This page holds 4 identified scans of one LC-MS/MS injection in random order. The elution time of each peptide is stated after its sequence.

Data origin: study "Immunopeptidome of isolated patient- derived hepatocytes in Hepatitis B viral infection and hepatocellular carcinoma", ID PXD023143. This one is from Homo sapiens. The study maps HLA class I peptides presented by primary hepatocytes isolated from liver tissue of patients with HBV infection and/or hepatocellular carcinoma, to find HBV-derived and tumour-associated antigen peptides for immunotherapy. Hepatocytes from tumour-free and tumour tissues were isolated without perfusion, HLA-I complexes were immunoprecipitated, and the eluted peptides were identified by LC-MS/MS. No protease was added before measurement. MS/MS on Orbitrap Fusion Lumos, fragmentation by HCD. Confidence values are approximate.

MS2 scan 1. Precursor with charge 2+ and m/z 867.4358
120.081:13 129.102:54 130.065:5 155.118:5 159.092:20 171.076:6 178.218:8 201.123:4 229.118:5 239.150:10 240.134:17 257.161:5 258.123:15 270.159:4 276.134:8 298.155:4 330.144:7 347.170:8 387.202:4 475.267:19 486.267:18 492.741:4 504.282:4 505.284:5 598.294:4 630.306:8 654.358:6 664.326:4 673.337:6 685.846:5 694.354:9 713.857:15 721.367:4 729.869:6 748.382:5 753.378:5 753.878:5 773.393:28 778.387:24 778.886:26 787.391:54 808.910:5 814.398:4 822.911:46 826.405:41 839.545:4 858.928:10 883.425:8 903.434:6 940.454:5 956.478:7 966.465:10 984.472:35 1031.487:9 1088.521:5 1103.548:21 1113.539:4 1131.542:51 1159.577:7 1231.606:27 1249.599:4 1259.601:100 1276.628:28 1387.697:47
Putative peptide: VETRPAGDGTFQKWAA
Est. probability: 99%
Peak labels: y3 = 347.170, y4 = 475.267, y14^2+ = 753.378, b2 = 229.118, b4 = 486.267, b6 = 654.358, b8 = 826.405, b9 = 883.425, b10 = 984.472, b10^2+ = 492.741, b11 = 1131.542, b12 = 1259.601, b12^2+ = 630.306, b13 = 1387.697, b13^2+ = 694.354, b14^2+ = 787.391, b15^2+ = 822.911, b10-H2O = 966.465, b11-H2O = 1113.539, b14-H2O^2+ = 778.387, b15-NH3^2+ = 814.398, a2 = 201.123, a10 = 956.478, a11 = 1103.548, a12 = 1231.606, precursor-NH3^2+ = 858.928, QK internal = 257.161, WA internal = 258.123, FQ internal = 276.134, immonium F = 120.081, immonium W = 159.092, y14^2+ M+1 = 753.878, b14-H2O^2+ M+1 = 778.886
RT (min): 50.0

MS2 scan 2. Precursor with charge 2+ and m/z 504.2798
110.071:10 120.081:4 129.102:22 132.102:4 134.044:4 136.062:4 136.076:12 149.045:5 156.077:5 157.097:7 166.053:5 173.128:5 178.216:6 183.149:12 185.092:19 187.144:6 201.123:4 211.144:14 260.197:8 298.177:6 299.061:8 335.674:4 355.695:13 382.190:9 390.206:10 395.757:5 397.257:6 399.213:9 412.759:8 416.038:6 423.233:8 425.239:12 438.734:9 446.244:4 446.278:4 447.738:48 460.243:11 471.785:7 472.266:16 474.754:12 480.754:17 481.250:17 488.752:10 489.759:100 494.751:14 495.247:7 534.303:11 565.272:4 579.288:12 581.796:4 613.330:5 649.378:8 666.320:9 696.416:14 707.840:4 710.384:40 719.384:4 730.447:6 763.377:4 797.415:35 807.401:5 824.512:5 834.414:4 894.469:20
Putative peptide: LPSPSEHKL
Est. probability: 99%
Peak labels: y1 = 132.102, y2 = 260.197, y3 = 397.257, y5 = 613.330, y6 = 710.384, y6^2+ = 355.695, y7 = 797.415, y7^2+ = 399.213, y8 = 894.469, y8^2+ = 447.738, b2 = 211.144, b3 = 298.177, b8^2+ = 438.734, y7-H2O^2+ = 390.206, a2 = 183.149, PSEHK internal = 579.288, immonium H = 110.071
RT (min): 35.4

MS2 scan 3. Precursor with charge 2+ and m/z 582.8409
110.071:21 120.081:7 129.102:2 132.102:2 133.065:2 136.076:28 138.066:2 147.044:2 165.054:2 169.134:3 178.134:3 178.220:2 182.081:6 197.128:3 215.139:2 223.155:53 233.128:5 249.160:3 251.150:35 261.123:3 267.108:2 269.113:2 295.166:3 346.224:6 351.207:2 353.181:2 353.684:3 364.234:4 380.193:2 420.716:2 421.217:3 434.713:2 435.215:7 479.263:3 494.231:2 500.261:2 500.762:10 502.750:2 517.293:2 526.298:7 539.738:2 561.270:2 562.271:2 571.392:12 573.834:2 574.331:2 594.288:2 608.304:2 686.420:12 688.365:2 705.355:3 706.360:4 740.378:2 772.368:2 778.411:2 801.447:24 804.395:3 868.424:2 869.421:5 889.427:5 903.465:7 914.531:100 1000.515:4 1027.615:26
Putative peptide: HIIDDALVRL
Est. probability: 99%
Peak labels: y1 = 132.102, y5 = 571.392, y6 = 686.420, y7 = 801.447, y8 = 914.531, y9 = 1027.615, b2 = 251.150, b3 = 364.234, b4 = 479.263, b5 = 594.288, b7 = 778.411, b9^2+ = 517.293, b3-H2O = 346.224, a2 = 223.155, precursor-H2O^2+ = 573.834, precursor-NH3^2+ = 574.331, immonium H = 110.071
RT (min): 67.0

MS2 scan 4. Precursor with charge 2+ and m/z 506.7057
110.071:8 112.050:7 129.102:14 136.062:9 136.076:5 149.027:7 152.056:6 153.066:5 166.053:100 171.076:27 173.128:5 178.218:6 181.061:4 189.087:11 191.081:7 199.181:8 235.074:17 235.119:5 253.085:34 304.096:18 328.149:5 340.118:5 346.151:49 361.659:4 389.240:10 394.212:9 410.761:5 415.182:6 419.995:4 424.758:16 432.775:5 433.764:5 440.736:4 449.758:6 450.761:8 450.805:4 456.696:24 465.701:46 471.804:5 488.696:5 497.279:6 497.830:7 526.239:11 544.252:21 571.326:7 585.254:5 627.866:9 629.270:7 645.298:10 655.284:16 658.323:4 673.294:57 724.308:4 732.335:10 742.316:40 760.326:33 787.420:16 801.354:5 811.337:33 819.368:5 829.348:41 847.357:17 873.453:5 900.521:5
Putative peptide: [Gln->pyro-Glu]-QPHPTESSM[Oxidation]
Est. probability: 99%
Peak labels: y1 = 166.053, y2 = 253.085, y3 = 340.118, b3 = 346.151, b5 = 544.252, b6 = 673.294, b7 = 760.326, b8 = 847.357, y2-CH4SO = 189.087, y2-H2O = 235.074, b2-H2O = 191.081, b5-H2O = 526.239, b6-H2O = 655.284, b6-H2O^2+ = 328.149, b7-H2O = 742.316, b8-H2O = 829.348, b8-H2O^2+ = 415.182, a6 = 645.298, a7 = 732.335, a8 = 819.368, PH internal = 235.119, immonium H = 110.071
RT (min): 27.9